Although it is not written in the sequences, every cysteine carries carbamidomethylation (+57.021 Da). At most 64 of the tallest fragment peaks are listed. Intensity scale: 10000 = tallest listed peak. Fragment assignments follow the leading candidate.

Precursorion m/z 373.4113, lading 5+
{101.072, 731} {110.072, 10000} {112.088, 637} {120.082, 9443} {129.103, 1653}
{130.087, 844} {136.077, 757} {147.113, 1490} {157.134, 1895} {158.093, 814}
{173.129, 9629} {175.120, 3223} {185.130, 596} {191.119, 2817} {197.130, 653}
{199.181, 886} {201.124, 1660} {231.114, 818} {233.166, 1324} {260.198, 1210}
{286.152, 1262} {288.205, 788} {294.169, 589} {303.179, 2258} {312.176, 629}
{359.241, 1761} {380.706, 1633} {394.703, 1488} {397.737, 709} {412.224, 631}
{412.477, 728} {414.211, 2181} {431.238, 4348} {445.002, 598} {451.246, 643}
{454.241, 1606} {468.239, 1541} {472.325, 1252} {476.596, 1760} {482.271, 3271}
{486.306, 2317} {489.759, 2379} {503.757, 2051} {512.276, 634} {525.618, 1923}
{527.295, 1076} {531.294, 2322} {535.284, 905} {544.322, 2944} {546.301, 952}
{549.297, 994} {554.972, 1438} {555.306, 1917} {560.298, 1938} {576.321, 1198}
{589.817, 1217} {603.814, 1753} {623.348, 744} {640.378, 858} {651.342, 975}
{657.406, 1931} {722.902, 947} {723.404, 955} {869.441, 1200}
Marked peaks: [(175.120, "y1"), (303.179, "y2"), (431.238, "y3"), (544.322, "y4"), (657.406, "y5"), (397.737, "y6++"), (576.321, "y9++"), (722.902, "y11++"), (482.271, "y11+++"), (531.294, "y12+++"), (554.972, "y13+++"), (201.124, "b2"), (535.284, "b9++"), (603.814, "b10++"), (158.093, "y1-NH3"), (286.152, "y2-NH3"), (414.211, "y3-NH3"), (527.295, "y4-NH3"), (640.378, "y5-NH3"), (173.129, "a2"), (157.134, "int. LA-CO"), (185.130, "int. LA"), (294.169, "int. HR"), (512.276, "int. AFHR"), (101.072, "imm. Q"), (110.072, "imm. H"), (112.088, "imm. R-NH3"), (120.082, "imm. F"), (136.077, "imm. Y"), (555.306, "y13+++ isotope"), (723.404, "y11++ isotope")]
Call: SLAFHRPPYHLLQQR, probability 99%
Molecular formula: C86H131N27O20; Protein match: Enhancer of mRNA-decapping protein 4 (EDC4, Q6P2E9); Location: 855-869

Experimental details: Sampled organism(s): Homo sapiens. Experimental condition: material: cell line; strain: TYKNU. Enzyme used for proteolysis: trypsin. Ions fragmented via HCD.